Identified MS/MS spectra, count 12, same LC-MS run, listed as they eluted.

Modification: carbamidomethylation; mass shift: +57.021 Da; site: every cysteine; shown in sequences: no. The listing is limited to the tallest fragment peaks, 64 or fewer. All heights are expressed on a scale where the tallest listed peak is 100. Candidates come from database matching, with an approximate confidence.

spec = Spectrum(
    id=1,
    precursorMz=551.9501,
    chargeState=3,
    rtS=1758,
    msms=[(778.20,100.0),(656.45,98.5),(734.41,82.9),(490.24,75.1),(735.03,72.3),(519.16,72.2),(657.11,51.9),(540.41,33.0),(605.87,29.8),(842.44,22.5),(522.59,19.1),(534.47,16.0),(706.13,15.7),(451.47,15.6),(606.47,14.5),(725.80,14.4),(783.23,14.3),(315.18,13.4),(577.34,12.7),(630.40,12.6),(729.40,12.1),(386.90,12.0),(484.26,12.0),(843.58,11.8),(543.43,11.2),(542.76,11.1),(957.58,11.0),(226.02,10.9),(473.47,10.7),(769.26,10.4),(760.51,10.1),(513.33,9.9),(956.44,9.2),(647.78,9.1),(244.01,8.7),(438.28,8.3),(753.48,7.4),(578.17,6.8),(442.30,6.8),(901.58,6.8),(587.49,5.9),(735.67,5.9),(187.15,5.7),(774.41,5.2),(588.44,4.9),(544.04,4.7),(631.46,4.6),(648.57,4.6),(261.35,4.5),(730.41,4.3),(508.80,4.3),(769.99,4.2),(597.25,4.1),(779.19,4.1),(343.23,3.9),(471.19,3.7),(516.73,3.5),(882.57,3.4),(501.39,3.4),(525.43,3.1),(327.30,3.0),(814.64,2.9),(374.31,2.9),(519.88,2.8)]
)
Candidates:
  VSGVTGHDEGQNGKLR - 0.99
Precursor mass error: +3.3 ppm
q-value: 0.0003
From protein: Pyrophosphate--fructose 6-phosphate 1-phosphotransferase (pfp, A0A8I2H277)
Position in protein: 354-369
Precursor neutral mass: 1652.828 Da
Identified fragments: 473.47 y4 | 587.49 y5 | 386.90 y7 2+ | 901.58 y8 | 451.47 y8 2+ | 508.80 y9 2+ | 577.34 y10 2+ | 605.87 y11 2+ | 656.45 y12 2+ | 438.28 y12 3+ | 706.13 y13 2+ | 734.41 y14 2+ | 490.24 y14 3+ | 778.20 y15 2+ | 519.16 y15 3+ | 187.15 b2 | 244.01 b3 | 343.23 b4 | 501.39 b6 | 753.48 b8 | 882.57 b9 | 534.47 b11 2+ | 315.18 a4

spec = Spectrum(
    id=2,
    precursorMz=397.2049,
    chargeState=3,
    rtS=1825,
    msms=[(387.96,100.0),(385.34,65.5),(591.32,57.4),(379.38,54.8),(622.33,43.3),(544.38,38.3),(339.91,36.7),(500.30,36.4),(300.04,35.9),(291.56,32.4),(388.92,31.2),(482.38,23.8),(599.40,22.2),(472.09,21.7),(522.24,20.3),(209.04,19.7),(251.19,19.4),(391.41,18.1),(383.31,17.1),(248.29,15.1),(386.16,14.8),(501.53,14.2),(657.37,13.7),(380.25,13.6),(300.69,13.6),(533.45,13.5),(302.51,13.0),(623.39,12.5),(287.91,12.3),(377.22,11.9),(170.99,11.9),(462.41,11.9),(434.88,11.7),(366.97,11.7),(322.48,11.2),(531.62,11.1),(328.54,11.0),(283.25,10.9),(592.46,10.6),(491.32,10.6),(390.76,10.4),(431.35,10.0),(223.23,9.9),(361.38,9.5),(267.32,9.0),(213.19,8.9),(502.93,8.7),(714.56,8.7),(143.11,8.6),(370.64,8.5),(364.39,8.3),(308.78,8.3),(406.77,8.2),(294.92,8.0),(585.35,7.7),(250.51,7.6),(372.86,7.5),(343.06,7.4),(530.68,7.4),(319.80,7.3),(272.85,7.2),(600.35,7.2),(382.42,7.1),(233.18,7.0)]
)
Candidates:
  HALGPDVDHTK - 0.99
Precursor mass error: +3.5 ppm
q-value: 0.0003
From protein: 3-hydroxyisobutyrate dehydrogenase (GGE66_006751, A0A7X0DYV4)
Position in protein: 275-285
Precursor neutral mass: 1188.593 Da
Identified fragments: 248.29 y2 | 385.34 y3 | 500.30 y4 | 599.40 y5 | 300.04 y5 2+ | 434.88 y8 2+ | 491.32 y9 2+ | 379.38 b4 | 591.32 b6 | 472.09 b9 2+ | 522.24 b10 2+ | 391.41 parent-H2O 3+ | 380.25 b4 13C | 386.16 y3 13C | 592.46 b6 13C | 600.35 y5 13C

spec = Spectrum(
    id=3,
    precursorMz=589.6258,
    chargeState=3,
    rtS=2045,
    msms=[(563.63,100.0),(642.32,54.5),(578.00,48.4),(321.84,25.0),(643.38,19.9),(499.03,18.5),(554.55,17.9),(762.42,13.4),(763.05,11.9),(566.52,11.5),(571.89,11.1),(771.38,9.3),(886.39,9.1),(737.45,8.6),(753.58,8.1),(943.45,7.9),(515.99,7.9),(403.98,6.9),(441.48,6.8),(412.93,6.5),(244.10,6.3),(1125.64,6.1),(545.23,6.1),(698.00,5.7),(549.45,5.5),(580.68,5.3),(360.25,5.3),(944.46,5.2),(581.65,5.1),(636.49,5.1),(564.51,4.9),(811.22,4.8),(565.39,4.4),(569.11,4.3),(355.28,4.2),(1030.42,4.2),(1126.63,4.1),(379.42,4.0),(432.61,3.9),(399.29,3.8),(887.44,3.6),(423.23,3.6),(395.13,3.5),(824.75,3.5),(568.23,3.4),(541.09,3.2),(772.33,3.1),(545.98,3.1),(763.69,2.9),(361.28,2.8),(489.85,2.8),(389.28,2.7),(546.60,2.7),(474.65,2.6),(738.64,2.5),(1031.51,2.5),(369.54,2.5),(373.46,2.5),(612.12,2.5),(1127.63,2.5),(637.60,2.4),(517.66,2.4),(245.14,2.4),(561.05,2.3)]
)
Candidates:
  KHLSVATSGDEPGDEPK - 0.99
Precursor mass error: +4.1 ppm
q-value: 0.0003
From protein: Nitrogenase molybdenum-iron protein alpha chain (GGE66_006888, A0A7X0A164)
Position in protein: 33-49
Precursor neutral mass: 1765.856 Da
Identified fragments: 244.10 y2 | 545.23 y5 | 642.32 y6 | 321.84 y6 2+ | 771.38 y7 | 886.39 y8 | 943.45 y9 | 1030.42 y10 | 566.52 y11 2+ | 636.49 b6 | 737.45 b7 | 412.93 b8 2+ | 499.03 b10 2+ | 1125.64 b11 | 563.63 b11 2+ | 698.00 b14 2+ | 762.42 b15 2+ | 355.28 y3-H2O | 554.55 b11-H2O 2+ | 753.58 b15-H2O 2+ | 637.60 b6 13C | 643.38 y6 13C | 738.64 b7 13C | 772.33 y7 13C | 887.44 y8 13C | 944.46 y9 13C | 1031.51 y10 13C | 1126.63 b11 13C

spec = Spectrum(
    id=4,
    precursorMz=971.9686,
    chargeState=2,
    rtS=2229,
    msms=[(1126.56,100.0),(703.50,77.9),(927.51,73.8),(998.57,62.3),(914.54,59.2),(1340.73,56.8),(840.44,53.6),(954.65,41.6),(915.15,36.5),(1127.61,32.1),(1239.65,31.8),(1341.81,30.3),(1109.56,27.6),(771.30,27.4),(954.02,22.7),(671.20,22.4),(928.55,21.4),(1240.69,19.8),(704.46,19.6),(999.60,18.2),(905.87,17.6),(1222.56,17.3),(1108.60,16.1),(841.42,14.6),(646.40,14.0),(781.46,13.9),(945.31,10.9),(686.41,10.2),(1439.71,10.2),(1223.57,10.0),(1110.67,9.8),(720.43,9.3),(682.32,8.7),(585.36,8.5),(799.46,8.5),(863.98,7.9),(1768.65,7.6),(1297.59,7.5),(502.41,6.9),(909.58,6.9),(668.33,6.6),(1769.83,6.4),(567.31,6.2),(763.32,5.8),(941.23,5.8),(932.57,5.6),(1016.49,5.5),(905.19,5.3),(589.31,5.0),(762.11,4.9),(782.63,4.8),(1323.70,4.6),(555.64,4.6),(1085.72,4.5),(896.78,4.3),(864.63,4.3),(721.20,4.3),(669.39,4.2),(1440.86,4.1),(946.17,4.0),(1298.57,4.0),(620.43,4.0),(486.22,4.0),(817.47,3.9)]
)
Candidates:
  DTGETVTIQASHGGSGAQAR - 0.99
Precursor mass error: +4.4 ppm
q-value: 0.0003
Precursor neutral mass: 1941.923 Da
Identified fragments: 502.41 y5 | 589.31 y6 | 646.40 y7 | 703.50 y8 | 840.44 y9 | 927.51 y10 | 998.57 y11 | 1126.56 y12 | 1239.65 y13 | 620.43 y13 2+ | 1340.73 y14 | 671.20 y14 2+ | 1439.71 y15 | 720.43 y15 2+ | 771.30 y16 2+ | 863.98 y18 2+ | 914.54 y19 2+ | 817.47 b8 | 1016.49 b10 | 1240.69 b12 | 1297.59 b13 | 909.58 y10-H2O | 1108.60 y12-H2O | 1109.56 y12-NH3 | 1323.70 y14-NH3 | 762.11 y16-H2O 2+ | 486.22 b5-H2O | 585.36 b6-H2O | 799.46 b8-H2O | 1085.72 b11-H2O | 686.41 b7-H2O or y8-NH3 | 1222.56 b12-H2O or y13-NH3 | 841.42 y9 13C | 999.60 y11 13C | 1110.67 y12-NH3 13C | 1127.61 y12 13C | 1298.57 b13 13C | 1341.81 y14 13C | 1440.86 y15 13C

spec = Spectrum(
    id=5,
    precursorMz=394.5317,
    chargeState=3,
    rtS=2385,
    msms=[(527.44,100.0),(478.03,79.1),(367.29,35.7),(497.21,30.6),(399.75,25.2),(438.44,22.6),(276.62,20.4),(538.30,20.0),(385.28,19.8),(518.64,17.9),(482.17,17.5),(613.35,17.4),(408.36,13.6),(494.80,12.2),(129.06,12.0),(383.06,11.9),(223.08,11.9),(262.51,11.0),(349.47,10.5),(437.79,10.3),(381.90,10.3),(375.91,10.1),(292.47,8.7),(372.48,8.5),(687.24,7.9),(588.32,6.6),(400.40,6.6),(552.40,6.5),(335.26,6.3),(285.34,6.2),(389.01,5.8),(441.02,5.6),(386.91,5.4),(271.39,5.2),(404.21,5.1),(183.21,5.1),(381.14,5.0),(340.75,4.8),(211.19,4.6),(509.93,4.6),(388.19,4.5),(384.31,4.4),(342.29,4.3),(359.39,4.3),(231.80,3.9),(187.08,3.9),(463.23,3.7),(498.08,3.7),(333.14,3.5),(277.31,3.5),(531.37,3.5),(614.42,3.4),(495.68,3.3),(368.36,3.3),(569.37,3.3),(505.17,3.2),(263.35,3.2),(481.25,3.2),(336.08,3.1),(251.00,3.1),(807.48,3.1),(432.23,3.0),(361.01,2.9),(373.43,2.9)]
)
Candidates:
  KVFGHMDYGK - 0.99
Precursor mass error: +2.8 ppm
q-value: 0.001
Precursor neutral mass: 1180.573 Da
Identified fragments: 367.29 y3 | 482.17 y4 | 613.35 y5 | 375.91 y6 2+ | 807.48 y7 | 478.03 y8 2+ | 527.44 y9 2+ | 432.23 b4 | 569.37 b5 | 285.34 b5 2+ | 408.36 b7 2+ | 129.06 y1-H2O | 211.19 b2-NH3 | 518.64 b9 2+ or y9-H2O 2+ | 368.36 y3 13C | 614.42 y5 13C

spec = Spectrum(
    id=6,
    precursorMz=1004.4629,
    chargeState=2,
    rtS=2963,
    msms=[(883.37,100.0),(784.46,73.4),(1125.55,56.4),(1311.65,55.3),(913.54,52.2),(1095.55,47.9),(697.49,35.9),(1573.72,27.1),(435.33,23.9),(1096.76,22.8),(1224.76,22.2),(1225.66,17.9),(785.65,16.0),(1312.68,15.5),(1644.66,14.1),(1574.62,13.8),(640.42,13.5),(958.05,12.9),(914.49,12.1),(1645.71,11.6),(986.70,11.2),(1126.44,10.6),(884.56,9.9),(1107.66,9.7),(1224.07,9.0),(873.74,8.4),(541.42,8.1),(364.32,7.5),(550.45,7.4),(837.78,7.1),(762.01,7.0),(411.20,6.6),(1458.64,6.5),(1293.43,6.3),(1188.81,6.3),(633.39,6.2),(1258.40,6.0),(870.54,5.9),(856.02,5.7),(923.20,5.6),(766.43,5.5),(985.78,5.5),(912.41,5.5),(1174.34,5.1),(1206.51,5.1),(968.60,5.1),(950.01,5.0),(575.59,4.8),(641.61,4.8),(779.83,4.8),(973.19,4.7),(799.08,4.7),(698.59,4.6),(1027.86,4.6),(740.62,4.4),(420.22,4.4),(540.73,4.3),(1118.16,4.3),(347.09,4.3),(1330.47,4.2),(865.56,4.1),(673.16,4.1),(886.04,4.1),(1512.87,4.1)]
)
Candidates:
  GSVPARTDVPDTDFDACGK - 0.90
Precursor mass error: +5.4 ppm
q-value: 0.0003
Precursor neutral mass: 2006.911 Da
Identified fragments: 364.32 y3 | 435.33 y4 | 697.49 y6 | 913.54 y8 | 1125.55 y10 | 1224.76 y11 | 799.08 y14 2+ | 784.46 b8 | 1095.55 b11 | 1311.65 b13 | 1458.64 b14 | 1573.72 b15 | 1644.66 b16 | 347.09 y3-NH3 | 1206.51 y11-H2O | 766.43 b8-H2O | 865.56 b9-H2O | 883.37 b9 or y16 2+ | 698.59 y6 13C | 785.65 b8 13C | 914.49 y8 13C | 1126.44 y10 13C | 1225.66 y11 13C | 1312.68 b13 13C | 1574.62 b15 13C | 1645.71 b16 13C

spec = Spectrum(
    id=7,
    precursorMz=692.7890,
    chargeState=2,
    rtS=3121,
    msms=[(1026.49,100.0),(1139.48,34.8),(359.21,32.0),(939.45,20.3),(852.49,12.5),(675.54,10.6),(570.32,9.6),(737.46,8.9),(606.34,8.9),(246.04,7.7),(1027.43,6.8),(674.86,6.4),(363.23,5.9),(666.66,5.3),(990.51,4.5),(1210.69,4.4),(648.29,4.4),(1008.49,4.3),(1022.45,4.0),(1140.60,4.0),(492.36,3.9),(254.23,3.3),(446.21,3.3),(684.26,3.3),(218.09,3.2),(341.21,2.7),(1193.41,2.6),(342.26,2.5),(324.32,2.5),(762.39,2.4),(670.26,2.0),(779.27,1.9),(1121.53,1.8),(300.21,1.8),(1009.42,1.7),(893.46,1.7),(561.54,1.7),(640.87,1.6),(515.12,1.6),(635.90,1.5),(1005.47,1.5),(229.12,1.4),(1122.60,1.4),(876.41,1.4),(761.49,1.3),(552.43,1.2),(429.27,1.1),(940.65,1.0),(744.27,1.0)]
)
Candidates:
  NMISSDMNEGMR - 0.99
Precursor mass error: +3.9 ppm
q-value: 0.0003
Precursor neutral mass: 1383.563 Da
Identified fragments: 363.23 y3 | 492.36 y4 | 606.34 y5 | 737.46 y6 | 852.49 y7 | 939.45 y8 | 1026.49 y9 | 1139.48 y10 | 570.32 y10 2+ | 246.04 b2 | 359.21 b3 | 446.21 b4 | 648.29 b6 | 893.46 b8 | 1022.45 b9 | 1210.69 b11 | 1008.49 y9-H2O | 229.12 b2-NH3 | 341.21 b3-H2O | 429.27 b4-NH3 | 762.39 b7-NH3 | 1193.41 b11-NH3 | 218.09 a2 | 1027.43 y9 13C | 1140.60 y10 13C

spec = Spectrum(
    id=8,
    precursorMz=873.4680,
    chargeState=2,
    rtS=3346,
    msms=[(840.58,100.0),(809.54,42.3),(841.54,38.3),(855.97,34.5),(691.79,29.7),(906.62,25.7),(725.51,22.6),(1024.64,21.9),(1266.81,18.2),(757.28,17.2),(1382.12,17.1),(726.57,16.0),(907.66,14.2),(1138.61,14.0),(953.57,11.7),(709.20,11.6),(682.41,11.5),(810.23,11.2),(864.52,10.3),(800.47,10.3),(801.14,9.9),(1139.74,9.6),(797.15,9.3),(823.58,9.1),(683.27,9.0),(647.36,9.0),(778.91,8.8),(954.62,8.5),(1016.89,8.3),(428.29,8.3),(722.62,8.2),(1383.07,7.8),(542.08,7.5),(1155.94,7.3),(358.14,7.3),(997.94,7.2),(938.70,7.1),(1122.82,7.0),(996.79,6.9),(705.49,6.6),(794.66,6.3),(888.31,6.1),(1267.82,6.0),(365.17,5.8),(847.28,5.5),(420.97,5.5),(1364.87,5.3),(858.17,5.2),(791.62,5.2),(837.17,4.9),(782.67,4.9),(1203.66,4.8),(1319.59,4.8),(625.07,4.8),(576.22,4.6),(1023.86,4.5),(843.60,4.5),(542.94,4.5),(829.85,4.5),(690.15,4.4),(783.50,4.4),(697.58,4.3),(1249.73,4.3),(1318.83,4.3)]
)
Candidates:
  RAAEIALDLAGGKDMSK - 0.99
Precursor mass error: +4.2 ppm
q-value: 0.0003
From protein: D-xylose-binding periplasmic protein (xylF, A0A8G2IXZ0)
Position in protein: 272-288
Precursor neutral mass: 1744.921 Da
Identified fragments: 365.17 y3 | 906.62 y9 | 1318.83 y13 | 428.29 b4 | 725.51 b7 | 840.58 b8 | 953.57 b9 | 1024.64 b10 | 1138.61 b12 | 1266.81 b13 | 800.47 b16 2+ | 647.36 y6-H2O | 705.49 y7-NH3 | 823.58 b8-NH3 | 1249.73 b13-NH3 | 1364.87 b14-NH3 | 697.58 a7 | 864.52 parent-H2O 2+ | 841.54 b8 13C | 907.66 y9 13C | 954.62 b9 13C | 1139.74 b12 13C | 1267.82 b13 13C

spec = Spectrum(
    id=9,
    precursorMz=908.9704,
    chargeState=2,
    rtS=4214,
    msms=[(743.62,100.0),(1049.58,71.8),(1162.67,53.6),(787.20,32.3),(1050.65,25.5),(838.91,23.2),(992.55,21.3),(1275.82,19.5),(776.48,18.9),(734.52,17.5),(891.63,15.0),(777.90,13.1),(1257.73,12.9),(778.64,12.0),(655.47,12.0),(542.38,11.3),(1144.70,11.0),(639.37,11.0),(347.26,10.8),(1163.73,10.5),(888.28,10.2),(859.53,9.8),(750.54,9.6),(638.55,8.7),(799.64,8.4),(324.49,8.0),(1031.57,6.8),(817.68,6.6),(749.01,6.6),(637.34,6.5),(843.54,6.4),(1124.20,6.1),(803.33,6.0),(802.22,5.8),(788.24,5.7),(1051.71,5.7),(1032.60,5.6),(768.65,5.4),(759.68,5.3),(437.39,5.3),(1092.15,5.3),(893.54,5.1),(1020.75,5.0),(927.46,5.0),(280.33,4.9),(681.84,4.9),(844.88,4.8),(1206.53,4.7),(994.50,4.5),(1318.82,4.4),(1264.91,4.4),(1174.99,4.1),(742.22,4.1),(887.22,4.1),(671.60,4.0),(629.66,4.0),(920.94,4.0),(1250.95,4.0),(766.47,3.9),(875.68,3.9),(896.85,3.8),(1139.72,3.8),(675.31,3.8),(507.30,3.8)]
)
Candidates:
  MLSPLILGTDHYETAR - 0.99
Precursor mass error: +4.0 ppm
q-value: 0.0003
From protein: ATP synthase subunit beta (PHAVU_007G034800g, V7BAZ0)
Position in protein: 435-450
Precursor neutral mass: 1815.926 Da
Identified fragments: 347.26 y3 | 639.37 y5 | 776.48 y6 | 891.63 y7 | 992.55 y8 | 1049.58 y9 | 1162.67 y10 | 1275.82 y11 | 638.55 y11 2+ | 743.62 y13 2+ | 787.20 y14 2+ | 843.54 y15 2+ | 542.38 b5 | 655.47 b6 | 768.65 b7 | 1031.57 y9-H2O | 1144.70 y10-H2O | 1257.73 y11-H2O | 734.52 y13-H2O 2+ | 750.54 b7-H2O | 1050.65 y9 13C | 1163.73 y10 13C

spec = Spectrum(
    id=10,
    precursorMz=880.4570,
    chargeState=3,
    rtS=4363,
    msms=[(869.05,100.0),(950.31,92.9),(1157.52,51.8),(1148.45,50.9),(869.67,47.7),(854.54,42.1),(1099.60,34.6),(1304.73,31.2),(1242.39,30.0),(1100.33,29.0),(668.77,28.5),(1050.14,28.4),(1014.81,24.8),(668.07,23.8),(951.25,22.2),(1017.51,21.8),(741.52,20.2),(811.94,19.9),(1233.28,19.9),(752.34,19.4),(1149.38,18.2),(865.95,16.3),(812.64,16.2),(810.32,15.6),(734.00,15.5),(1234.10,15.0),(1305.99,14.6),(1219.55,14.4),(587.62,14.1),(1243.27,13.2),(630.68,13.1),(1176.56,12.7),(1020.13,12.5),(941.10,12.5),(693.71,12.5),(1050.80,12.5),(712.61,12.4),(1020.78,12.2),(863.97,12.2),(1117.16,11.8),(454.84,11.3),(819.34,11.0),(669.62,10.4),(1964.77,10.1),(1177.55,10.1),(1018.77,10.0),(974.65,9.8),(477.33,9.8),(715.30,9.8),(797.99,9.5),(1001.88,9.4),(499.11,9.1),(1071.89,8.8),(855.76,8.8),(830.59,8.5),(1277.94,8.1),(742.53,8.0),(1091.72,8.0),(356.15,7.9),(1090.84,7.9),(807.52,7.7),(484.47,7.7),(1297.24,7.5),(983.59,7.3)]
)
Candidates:
  GLRDVAELYGTEVSLQGVEEYRR - 0.99
Precursor mass error: +5.3 ppm
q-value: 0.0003
From protein: Amidohydrolase-related domain-containing protein (PHAVU_007G152300g, V7BFM9)
Position in protein: 97-119
Precursor neutral mass: 2638.349 Da
Identified fragments: 752.34 y5 | 454.84 y7 2+ | 668.77 y11 2+ | 811.94 y14 2+ | 950.31 y16 2+ | 1014.81 y17 2+ | 1050.14 y18 2+ | 1099.60 y19 2+ | 1157.52 y20 2+ | 741.52 b7 | 854.54 b8 | 1017.51 b9 | 1304.73 b12 | 1233.28 b22 2+ | 477.33 y3-NH3 | 1219.55 y10-NH3 | 941.10 y16-H2O 2+ | 1090.84 y19-H2O 2+ | 1148.45 y20-H2O 2+ or y20-NH3 2+ | 742.53 b7 13C

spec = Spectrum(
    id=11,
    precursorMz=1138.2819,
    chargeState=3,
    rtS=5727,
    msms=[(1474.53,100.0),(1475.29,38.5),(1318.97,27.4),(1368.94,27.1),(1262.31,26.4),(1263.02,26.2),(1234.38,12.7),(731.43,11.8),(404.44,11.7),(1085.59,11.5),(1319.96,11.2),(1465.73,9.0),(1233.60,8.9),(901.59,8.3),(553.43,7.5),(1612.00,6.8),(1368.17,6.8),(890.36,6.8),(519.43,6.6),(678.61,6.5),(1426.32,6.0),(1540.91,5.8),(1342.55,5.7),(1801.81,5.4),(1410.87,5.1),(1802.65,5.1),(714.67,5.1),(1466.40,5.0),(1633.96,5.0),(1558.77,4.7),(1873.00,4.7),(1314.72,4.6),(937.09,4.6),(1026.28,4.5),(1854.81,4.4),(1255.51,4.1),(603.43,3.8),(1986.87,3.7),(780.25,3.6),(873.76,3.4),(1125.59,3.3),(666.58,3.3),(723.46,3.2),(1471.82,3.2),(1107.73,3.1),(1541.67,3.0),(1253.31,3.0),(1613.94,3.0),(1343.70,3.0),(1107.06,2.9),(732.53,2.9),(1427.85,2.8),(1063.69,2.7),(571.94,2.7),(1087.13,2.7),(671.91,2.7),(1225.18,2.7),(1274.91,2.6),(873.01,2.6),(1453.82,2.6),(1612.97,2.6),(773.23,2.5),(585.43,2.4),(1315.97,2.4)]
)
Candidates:
  [-17.0265]-QILKPDVIGPGVNILAGWSESIGPSGLPDDTRK - 0.99
Precursor mass error: +5.9 ppm
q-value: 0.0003
From protein: Subtilisin-like protease (PHAVU_009G226900g, V7B1B8)
Position in protein: 501-533
Precursor neutral mass: 3411.824 Da
Identified fragments: 404.44 y3 | 519.43 y4 | 731.43 y6 | 1085.59 y10 | 571.94 y11 2+ | 1255.51 y12 | 671.91 y13 2+ | 1471.82 y14 | 1558.77 y15 | 873.01 y16 2+ | 1801.81 y17 | 1873.00 y18 | 937.09 y18 2+ | 1107.06 y21 2+ | 1233.60 y24 2+ | 1262.31 y25 2+ | 1318.97 y26 2+ | 1368.17 y27 2+ | 1474.53 y29 2+ | 678.61 b6 | 1314.72 b13 | 1427.85 b14 | 1540.91 b15 | 1612.00 b16 | 1633.96 b32 2+ | 1125.59 y11-NH3 | 1453.82 y14-H2O | 1253.31 y25-H2O 2+ | 1410.87 b14-NH3 | 901.59 y8 or y17 2+ | 1465.73 y29-H2O 2+ or y29-NH3 2+ | 732.53 y6 13C | 1612.97 b16 13C | 1802.65 y17 13C

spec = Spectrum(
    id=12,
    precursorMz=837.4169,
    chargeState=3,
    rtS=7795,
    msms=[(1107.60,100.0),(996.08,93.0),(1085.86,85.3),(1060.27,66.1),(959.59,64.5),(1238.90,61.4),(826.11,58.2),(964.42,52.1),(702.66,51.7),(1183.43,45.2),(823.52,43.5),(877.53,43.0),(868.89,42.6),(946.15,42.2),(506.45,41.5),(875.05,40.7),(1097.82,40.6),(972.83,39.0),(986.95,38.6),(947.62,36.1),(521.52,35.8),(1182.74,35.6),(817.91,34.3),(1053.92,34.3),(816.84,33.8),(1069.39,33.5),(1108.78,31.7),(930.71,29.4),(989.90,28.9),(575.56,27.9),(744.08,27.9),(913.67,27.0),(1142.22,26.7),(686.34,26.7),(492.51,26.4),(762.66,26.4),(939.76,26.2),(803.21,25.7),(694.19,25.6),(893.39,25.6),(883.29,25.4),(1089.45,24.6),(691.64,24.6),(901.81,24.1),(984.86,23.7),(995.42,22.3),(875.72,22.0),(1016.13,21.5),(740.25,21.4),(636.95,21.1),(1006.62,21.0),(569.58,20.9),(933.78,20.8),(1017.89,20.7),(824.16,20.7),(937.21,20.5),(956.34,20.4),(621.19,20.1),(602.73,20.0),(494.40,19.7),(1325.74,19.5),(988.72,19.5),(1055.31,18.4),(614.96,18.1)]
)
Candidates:
  HFKEPSSVVSSSMTEDAAVFGGLK - 0.99
Precursor mass error: +5.2 ppm
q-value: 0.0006
From protein: Nitrogenase molybdenum-iron protein beta chain (nifK, A0A8I2KLL4)
Position in protein: 106-129
Precursor neutral mass: 2509.229 Da
Identified fragments: 521.52 y5 | 691.64 y7 | 762.66 y8 | 877.53 y9 | 1006.62 y10 | 1107.60 y11 | 1238.90 y12 | 1325.74 y13 | 893.39 y18 2+ | 506.45 b9 2+ | 636.95 b12 2+ | 702.66 b13 2+ | 875.05 b16 2+ | 946.15 b18 2+ | 1069.39 b20 2+ | 1097.82 b21 2+ | 1182.74 b23 2+ | 744.08 b14-H2O 2+ | 1108.78 y11 13C

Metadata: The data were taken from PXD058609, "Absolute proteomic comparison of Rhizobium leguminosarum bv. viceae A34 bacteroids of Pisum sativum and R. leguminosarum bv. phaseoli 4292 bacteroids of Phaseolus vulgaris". Conditions of this sample: material: root nodule bacteroids. Proteins were subjected to digestion with trypsin. Instrument: LTQ Orbitrap; fragmentation: CID. Fragment masses are of low resolution, good to about 0.5 m/z.